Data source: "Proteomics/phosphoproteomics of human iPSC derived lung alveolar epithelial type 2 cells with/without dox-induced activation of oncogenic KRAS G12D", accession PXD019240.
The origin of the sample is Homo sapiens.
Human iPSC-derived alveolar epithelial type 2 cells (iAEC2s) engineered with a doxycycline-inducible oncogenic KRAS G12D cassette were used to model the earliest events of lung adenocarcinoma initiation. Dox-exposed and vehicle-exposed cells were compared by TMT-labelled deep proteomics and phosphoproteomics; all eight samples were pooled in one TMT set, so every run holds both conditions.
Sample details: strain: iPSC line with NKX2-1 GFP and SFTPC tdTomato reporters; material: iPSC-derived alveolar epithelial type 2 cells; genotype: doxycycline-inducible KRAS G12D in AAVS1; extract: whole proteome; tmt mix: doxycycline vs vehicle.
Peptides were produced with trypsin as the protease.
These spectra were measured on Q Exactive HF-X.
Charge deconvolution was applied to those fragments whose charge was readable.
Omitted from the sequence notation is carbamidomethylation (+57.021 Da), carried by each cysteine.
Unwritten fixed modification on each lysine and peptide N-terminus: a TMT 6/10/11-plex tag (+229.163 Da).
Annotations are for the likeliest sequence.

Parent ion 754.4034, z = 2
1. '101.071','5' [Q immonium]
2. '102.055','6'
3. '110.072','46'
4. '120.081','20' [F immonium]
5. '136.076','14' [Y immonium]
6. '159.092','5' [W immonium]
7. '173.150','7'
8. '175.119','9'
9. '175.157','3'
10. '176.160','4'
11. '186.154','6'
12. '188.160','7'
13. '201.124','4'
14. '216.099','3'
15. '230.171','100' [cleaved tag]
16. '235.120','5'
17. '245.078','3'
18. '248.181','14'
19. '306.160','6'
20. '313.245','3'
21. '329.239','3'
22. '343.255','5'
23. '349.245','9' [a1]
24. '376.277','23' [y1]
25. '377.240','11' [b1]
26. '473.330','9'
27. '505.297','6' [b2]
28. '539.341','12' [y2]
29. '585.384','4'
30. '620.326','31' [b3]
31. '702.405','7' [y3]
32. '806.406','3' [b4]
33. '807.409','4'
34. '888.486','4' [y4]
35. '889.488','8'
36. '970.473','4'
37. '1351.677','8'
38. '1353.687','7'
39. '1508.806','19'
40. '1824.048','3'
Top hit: FQDWYYK
Est. probability: 99%
PTMs: only the fixed ones
Chemical formula: C69[13C]8H104N12[15N]2O17
Monoisotopic mass: 1506.7913 Da
Backbone bonds with an ion: 6 of 6
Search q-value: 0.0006
Source protein: Zinc finger MYM-type protein 2 (ZMYM2, Q9UBW7)
Location: 758-764